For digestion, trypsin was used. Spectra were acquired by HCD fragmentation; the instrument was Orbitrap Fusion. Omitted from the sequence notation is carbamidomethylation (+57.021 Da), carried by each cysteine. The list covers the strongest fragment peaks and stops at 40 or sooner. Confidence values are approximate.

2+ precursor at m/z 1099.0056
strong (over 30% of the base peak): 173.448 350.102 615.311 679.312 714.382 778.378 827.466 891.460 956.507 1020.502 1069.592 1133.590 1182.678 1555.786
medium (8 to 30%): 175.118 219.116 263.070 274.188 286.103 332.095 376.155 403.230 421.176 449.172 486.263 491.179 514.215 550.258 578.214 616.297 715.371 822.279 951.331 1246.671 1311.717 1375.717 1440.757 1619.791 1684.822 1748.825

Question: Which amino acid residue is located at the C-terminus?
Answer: R, that is, arginine.

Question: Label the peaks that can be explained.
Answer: 175.118 -> y1 +R | 274.188 -> y2 +V | 403.230 -> y3 +E | 679.312 -> y5 +EM[Oxidation] | 778.378 -> y6 +V | 891.460 -> y7 +L | 1020.502 -> y8 +E | 1133.590 -> y9 +L | 1246.671 -> y10 +L | 1375.717 -> y11 +E | 1619.791 -> y13 +DE | 1748.825 -> y14 +E | 350.102 -> b3 +SDM[Oxidation] | 449.172 -> b4 +V | 578.214 -> b5 +E | 822.279 -> b7 +DE | 951.331 -> b8 +E | 615.311 -> y5-CH4SO | 714.382 -> y6-CH4SO | 827.466 -> y7-CH4SO | 956.507 -> y8-CH4SO | 1069.592 -> y9-CH4SO | 1182.678 -> y10-CH4SO | 1311.717 -> y11-CH4SO | 1440.757 -> y12-CH4SO | 1555.786 -> y13-CH4SO | 1684.822 -> y14-CH4SO | 286.103 -> b3-CH4SO | 332.095 -> b3-H2O | 514.215 -> b5-CH4SO | 421.176 -> a4 | 263.070 -> internal DM[Oxidation] | 376.155 -> internal M[Oxidation]VE | 491.179 -> internal DM[Oxidation]VE

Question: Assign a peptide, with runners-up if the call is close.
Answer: SDM[Oxidation]VEDEELLELVEM[Oxidation]EVR (90%)

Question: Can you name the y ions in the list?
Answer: y1, y2, y3, y5, y6, y7, y8, y9, y10, y11, y13 and y14.